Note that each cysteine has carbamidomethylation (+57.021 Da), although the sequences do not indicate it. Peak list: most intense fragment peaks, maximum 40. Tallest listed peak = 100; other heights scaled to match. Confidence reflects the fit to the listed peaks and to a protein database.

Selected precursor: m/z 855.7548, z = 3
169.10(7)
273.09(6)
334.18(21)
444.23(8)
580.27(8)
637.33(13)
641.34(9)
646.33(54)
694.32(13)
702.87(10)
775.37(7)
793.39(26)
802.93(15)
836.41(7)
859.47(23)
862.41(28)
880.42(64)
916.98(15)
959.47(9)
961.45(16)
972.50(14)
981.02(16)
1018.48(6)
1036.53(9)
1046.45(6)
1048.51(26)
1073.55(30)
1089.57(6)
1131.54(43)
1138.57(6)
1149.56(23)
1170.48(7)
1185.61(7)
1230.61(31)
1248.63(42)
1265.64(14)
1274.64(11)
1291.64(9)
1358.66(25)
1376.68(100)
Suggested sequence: [+42.0106]-TM[+15.9949]EGQQDLTVIPPLSHQDADRR
Certainty: fairly high, 90%
Modified residues: acetylation on the N-terminus and oxidation on M2
Molecular formula: C106H173N33O39S
Calculated monoisotopic mass: 2564.2289 Da
Precursor mass error: +5.3 ppm
Backbone bonds with an ion: 7 of 21
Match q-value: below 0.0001
Protein: Peptidase domain-containin Ubiquilin-4 (BN1205_095700, A0A125YU42)
Organism: Toxoplasma gondii
Marked peaks: b2-18 (273.09), y11-18^2 (637.33), y11^2 (646.33), y12^2 (702.87), y14^2 (802.93), y15^2 (859.47), y16^2 (916.98), y17-17^2 (972.50), y17^2 (981.02), y18-17^2 (1036.53), y19^2 (1073.55), y11-17 (1274.64), y11 (1291.64)

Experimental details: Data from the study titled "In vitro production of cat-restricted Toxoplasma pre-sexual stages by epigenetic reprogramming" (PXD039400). Species in the dataset: Homo sapiens and Toxoplasma gondii RH. Sample conditions: strain: RH AP2XII-1 mAID / AP2XI-2 mAID; material: infected human foreskin fibroblast cells; genotype: AP2XII-1 and AP2XI-2 conditional double knockdown (auxin-inducible degron); treatment: indole-3-acetic acid (AP2 depletion); time: 48 h; medium: DMEM with 10% fetal bovine serum. The proteins had been digested by trypsin. Instrument for these spectra: Q Exactive HF.